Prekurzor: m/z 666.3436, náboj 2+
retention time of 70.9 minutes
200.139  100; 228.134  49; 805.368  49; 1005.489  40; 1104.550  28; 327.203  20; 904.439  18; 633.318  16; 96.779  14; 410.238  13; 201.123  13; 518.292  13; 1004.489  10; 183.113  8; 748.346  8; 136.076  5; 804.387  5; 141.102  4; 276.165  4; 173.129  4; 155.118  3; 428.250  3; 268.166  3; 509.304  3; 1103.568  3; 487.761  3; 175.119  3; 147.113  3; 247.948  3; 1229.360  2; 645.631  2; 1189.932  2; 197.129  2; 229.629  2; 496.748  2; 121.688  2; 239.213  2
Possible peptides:
- NIVTVGN[+0.9840]DIETR - confident
Backbone bonds with an ion: 9 of 11; Source protein: Metalloprotease PmbA (pmbA, P0AFK1); Position in protein: 421-432; Order not shown by the fragments: N1-I2, I9-E10
What each peak is:
* 173.129 = internal VT-CO
* 175.119 = y1
* 183.113 = internal VT-H2O
* 200.139 = a2
* 201.123 = internal VT
* 228.134 = b2
* 276.165 = y2
* 327.203 = b3
* 410.238 = b4-H2O
* 428.250 = b4
* 509.304 = b5-H2O
* 518.292 = y4
* 633.318 = y5
* 748.346 = y6
* 805.368 = y7
* 904.439 = y8
* 1005.489 = y9
* 1104.550 = y10

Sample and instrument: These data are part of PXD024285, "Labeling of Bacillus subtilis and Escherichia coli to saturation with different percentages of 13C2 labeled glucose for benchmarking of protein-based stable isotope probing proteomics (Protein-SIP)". Organisms in this study: Escherichia coli and Bacillus subtilis subsp. subtilis 6051-HGW. Sample details: strain: K12; material: cells; medium: M9 minimal medium with glucose; treatment: glucose-2-13C labeling; dose: 0% 13C2 glucose (natural abundance). Proteolytic enzyme: trypsin. Mass spectrometer: Q Exactive Plus. Fragmentation method: HCD.